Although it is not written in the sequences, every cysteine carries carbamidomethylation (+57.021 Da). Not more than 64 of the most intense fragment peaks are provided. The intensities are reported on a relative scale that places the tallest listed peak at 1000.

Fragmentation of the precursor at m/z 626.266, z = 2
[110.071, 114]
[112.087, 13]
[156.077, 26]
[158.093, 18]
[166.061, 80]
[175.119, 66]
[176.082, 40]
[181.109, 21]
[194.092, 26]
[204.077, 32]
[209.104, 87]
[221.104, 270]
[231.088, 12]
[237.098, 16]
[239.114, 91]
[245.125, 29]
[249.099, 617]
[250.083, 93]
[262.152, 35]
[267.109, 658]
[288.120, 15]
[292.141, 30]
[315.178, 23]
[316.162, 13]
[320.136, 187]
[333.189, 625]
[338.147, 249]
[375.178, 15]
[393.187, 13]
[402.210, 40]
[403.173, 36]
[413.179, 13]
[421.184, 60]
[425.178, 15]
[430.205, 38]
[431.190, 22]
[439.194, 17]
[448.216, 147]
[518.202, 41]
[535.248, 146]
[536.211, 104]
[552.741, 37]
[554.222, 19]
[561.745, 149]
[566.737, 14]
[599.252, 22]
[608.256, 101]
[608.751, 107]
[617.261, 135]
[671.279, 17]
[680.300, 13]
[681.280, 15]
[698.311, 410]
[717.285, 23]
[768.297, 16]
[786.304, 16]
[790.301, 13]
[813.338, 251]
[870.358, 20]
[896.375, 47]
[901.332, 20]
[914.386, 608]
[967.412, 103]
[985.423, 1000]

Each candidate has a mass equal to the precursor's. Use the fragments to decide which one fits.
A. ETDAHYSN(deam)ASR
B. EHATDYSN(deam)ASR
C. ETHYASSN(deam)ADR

Result: B, EHATDYSN(deam)ASR.

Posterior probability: 0.99
Labelled peaks: H immonium 110.071; R-NH3 immonium 112.087; y1-NH3 158.093; y1 175.119; int. HA-CO 181.109; int. HA 209.104; a2 239.114; y2-NH3 245.125; b2-H2O 249.099; y2 262.152; b2 267.109; int. ATD 288.120; y3-H2O 315.178; y3-NH3 316.162; b3-H2O 320.136; y3 333.189; b3 338.147; b4-H2O 421.184; int. HATD 425.178; y4-H2O 430.205; y4-NH3 431.190; b4 439.194; y4 448.216; y5 535.248; b5-H2O 536.211; y10-H2O²⁺ 552.741; b5 554.222; y10²⁺ 561.745; parent-H2O²⁺ 617.261; y6-H2O 680.300; y6-NH3 681.280; y6 698.311; b6 717.285; b7-H2O 786.304; y7 813.338; y8-H2O 896.375; b8-H2O 901.332; y8 914.386; y9-H2O 967.412; y9 985.423